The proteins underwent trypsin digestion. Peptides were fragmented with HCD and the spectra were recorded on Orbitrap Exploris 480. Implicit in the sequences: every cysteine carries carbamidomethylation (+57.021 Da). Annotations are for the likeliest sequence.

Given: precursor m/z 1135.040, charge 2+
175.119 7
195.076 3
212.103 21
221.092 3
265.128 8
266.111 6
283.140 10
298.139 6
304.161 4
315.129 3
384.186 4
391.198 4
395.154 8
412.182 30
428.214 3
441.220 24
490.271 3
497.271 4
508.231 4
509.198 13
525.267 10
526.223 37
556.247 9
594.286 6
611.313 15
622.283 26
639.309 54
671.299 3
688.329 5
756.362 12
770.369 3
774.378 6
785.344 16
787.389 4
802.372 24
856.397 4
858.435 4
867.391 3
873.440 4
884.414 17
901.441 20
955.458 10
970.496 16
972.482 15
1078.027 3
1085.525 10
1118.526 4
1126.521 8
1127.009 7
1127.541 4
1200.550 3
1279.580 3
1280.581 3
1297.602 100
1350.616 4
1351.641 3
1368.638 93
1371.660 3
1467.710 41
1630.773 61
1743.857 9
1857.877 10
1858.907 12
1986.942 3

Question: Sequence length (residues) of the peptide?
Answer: Length: 20 residues.

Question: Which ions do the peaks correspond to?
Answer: 175.12: y1, 195.08: b2-NH3, 212.10: b2, 265.13: b3-H2O, 266.11: b3-NH3, 283.14: b3, 298.14: internal PAE, 304.16: y2, 315.13: internal AEN, 384.19: a4, 391.20: internal NIY, 395.15: b4-NH3, 412.18: b4, 428.21: internal AENI, 441.22: y3, 509.20: b5-NH3, 525.27: internal PAENI, 526.22: b5, 556.25: y4, 611.31: a6, 622.28: b6-NH3, 639.31: b6, 688.33: internal PAENIY, 756.36: y6, 774.38: a7, 785.34: b7-NH3, 802.37: b7, 873.44: a8, 884.41: b8-NH3, 901.44: b8, 955.46: b9-NH3, 970.50: y8, 972.48: b9, 1078.03: y19++, 1085.53: y9, 1126.52: precursor-NH3++, 1200.55: y10, 1279.58: y11-H2O, 1280.58: y11-NH3, 1297.60: y11, 1350.62: y12-H2O, 1368.64: y12, 1467.71: y13, 1630.77: y14, 1743.86: y15, 1986.94: y17

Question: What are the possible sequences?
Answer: NPAENIYVAPDDTISIDHER
Estimated probability: 99%

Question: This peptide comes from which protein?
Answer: Capsule polysaccharide export protein (pssN, Q1MD26, Rhizobium johnstonii), residues 262 to 281; number of other genes with the same peptide: 15.